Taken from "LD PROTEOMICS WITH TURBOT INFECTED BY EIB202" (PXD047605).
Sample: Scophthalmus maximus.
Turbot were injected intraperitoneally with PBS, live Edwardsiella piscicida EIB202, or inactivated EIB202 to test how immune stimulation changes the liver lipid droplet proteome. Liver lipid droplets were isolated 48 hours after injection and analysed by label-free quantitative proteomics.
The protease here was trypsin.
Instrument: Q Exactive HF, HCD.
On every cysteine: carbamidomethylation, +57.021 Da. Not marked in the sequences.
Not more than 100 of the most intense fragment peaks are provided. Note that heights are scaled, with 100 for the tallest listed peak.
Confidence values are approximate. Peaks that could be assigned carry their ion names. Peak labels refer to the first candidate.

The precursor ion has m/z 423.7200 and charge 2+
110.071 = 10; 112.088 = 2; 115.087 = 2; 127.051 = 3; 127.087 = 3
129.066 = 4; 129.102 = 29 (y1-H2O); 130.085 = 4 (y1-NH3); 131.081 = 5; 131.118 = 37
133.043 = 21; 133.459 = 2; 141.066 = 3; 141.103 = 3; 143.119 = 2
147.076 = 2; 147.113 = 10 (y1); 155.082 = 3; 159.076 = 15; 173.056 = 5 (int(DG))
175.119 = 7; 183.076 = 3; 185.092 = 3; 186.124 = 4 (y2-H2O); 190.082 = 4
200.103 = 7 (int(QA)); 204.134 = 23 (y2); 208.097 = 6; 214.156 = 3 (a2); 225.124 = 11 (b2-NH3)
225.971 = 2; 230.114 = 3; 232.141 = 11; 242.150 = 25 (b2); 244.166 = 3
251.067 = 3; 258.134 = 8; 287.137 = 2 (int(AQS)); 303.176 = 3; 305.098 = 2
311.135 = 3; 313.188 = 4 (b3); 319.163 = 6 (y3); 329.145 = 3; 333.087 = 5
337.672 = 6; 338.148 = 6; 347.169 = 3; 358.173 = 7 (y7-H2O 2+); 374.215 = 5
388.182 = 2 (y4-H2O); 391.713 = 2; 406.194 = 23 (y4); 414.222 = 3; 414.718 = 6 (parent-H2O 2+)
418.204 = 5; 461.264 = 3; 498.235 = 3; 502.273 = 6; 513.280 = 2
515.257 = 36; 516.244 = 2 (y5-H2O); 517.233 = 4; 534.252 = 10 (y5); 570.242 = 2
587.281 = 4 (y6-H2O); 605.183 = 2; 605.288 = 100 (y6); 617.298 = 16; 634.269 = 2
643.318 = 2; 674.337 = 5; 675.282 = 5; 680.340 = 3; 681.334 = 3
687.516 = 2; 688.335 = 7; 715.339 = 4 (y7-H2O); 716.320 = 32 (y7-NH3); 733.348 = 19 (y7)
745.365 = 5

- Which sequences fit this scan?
  LQAQSDGK [almost certain]

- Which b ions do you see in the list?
  b2 and b3.

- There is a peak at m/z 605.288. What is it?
  The ion y6 gives the peak at m/z 605.288; it corresponds to the last 6 residues (AQSDGK), charge 1+.